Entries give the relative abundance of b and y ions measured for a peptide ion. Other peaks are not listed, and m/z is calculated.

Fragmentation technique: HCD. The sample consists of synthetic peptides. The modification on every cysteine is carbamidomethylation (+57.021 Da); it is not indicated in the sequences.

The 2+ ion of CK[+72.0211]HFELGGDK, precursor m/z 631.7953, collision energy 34
147.113 32 y1
262.140 13 y2
319.161 15 y3
376.183 39 y4
451.722 39 y8++
489.267 37 y5
551.780 14 y9++
618.309 33 y6
765.378 78 y7
902.437 100 y8
944.429 10 b7
1001.451 5 b8
1102.553 4 y9

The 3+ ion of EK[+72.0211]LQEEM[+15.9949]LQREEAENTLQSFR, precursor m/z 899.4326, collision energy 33
175.119 42 y1
322.187 9 y2
330.166 100 b2
409.219 23 y3
443.250 26 b3
537.278 22 y4
650.362 19 y5
740.363 34 y12++
751.410 20 y6
804.392 26 y13++
860.934 34 y14++
865.453 34 y7
934.452 28 y15++
994.495 22 y8
998.973 39 y16++
1063.495 79 y17++
1065.532 33 y9
1127.524 13 y18++
1144.539 18 b18++
1184.066 12 y19++
1194.575 22 y10
1323.618 21 y11

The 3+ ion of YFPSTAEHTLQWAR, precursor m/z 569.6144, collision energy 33
175.119 18 y1
246.156 10 y2
311.139 16 b2
432.235 22 y3
456.246 26 y7++
520.767 7 y8++
556.286 13 y9++
560.294 32 y4
606.810 38 y10++
650.326 67 y11++
673.378 41 y5
698.852 100 y12++
731.344 1 b12++
772.386 4 y13++
774.426 71 y6
911.485 64 y7
933.410 5 b8
1040.527 36 y8
1111.564 23 y9
1212.612 13 y10
1299.644 14 y11

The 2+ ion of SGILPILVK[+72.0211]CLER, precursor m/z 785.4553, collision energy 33
175.119 58 y1
258.145 100 b3
304.162 8 y2
371.229 13 b4
417.246 6 y3
468.282 7 b5

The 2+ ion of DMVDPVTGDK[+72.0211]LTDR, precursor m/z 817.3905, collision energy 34
175.119 50 y1
247.075 56 b2
290.146 4 y2
346.143 8 b3
391.194 10 y3
461.170 5 b4
489.249 4 y8++
504.278 3 y4
587.309 15 y10++
704.394 34 y5
819.421 10 y6
876.442 34 y7
977.490 68 y8
1076.558 20 y9
1173.611 100 y10
1288.638 28 y11
1387.706 5 y12

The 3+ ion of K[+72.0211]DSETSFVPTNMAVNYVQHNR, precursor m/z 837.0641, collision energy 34
175.119 32 y1
289.162 19 y2
316.150 55 b2
403.182 35 b3
426.221 23 y3
532.225 5 b4
554.279 26 y4
653.348 24 y5
673.325 5 y11++
720.305 6 b6
723.849 4 y12++
772.375 46 y13++
816.411 29 y6
821.910 8 y14++
867.373 5 b7
930.454 63 y7
966.441 11 b8
1029.522 56 y8
1063.494 13 b9
1100.560 54 y9
1231.600 20 y10
1345.643 12 y11
1446.691 11 y12
1543.743 100 y13
1642.812 8 y14

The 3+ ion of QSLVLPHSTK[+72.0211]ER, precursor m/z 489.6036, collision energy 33
175.119 21 y1
216.098 4 b2
304.162 2 y2
329.182 2 b3
415.212 70 y6++
463.738 91 y7++
504.278 9 y3
520.280 18 y8++
569.814 6 y9++
605.325 26 y4
669.872 2 y11++
692.357 100 y5
829.416 39 y6
926.469 56 y7
1039.553 4 y8

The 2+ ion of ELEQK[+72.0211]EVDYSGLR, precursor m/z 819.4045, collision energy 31
175.119 26 y1
243.134 41 b2
288.203 6 y2
345.224 26 y3
372.177 17 b3
432.257 46 y4
500.235 11 b4
522.248 1 b8++
569.791 6 y9++
595.320 77 y5
633.820 4 y10++
647.296 3 b10++
698.341 1 y11++
700.351 9 b5
710.347 100 y6
732.349 1 b12++
754.883 1 y12++
809.415 82 y7
829.394 3 b6
928.462 1 b7
938.458 84 y8
1138.574 8 y9
1266.632 1 y10

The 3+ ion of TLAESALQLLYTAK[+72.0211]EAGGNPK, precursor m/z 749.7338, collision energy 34
147.113 10 y1
215.139 71 b2
244.166 87 y2
286.176 22 b3
358.208 19 y3
415.230 25 y4
436.727 14 y8++
472.246 76 y9++
472.251 76 y5
502.251 12 b5
522.770 3 y10++
543.289 90 y6
573.288 32 b6
604.301 3 y11++
672.331 99 y7
686.372 26 b7
814.430 44 b8
872.447 92 y8
927.515 50 b9
943.484 71 y9
945.496 9 b18++
1002.518 2 b19++
1040.599 13 b10
1044.532 100 y10
1073.573 2 y20++
1203.662 4 b11
1207.595 94 y11
1320.679 31 y12
1433.763 12 y13
1561.822 4 y14

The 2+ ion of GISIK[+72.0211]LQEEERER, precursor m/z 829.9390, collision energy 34
171.113 33 b2
175.119 100 y1
258.145 75 b3
304.162 21 y2
371.229 16 b4
460.263 31 y3
544.770 16 y8++
571.345 16 b5
589.305 20 y4
644.828 20 y9++
701.370 14 y10++
718.348 21 y5
744.886 62 y11++
812.488 15 b7
847.390 10 y6
975.449 17 y7
1088.533 24 y8
1288.649 20 y9
1355.717 10 b11
1484.759 28 b12

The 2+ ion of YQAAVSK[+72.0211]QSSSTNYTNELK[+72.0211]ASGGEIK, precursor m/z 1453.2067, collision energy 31
147.113 5 y1
260.197 31 y2
292.129 59 b2
363.166 47 b3
434.203 21 b4
446.261 11 y4
503.282 19 y5
533.272 44 b5
590.314 89 y6
620.304 6 b6
661.352 100 y7
820.420 18 b7
861.468 59 y8
948.479 16 b8
974.552 16 y9
1035.510 3 b9
1103.594 4 y10
1217.637 15 y11
1272.127 4 y23++
1318.685 45 y12
1481.748 13 y13
1587.729 2 b14
1595.791 4 y14
1688.776 2 b15
1696.839 2 y15
1783.871 12 y16
1870.903 5 y17
1931.862 5 b17
1957.935 7 y18

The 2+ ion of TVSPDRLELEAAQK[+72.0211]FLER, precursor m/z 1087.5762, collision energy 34
175.119 100 y1
201.123 25 b2
288.155 7 b3
304.162 11 y2
417.246 15 y3
564.314 13 y4
570.798 5 b10++
656.336 14 b6
764.430 16 y5
805.923 6 b14++
837.962 90 y13++
879.457 4 b15++
892.489 14 y6
898.463 23 b8
944.002 13 y15++
963.526 20 y7
987.518 10 y16++
1011.547 5 b9
1034.563 59 y8
1037.052 4 y17++
1140.589 30 b10
1163.605 38 y9
1211.627 15 b11
1276.690 53 y10
1282.664 20 b12
1405.732 39 y11
1410.722 37 b13
1518.816 34 y12
1610.838 5 b14
1757.907 6 b15
1870.991 12 b16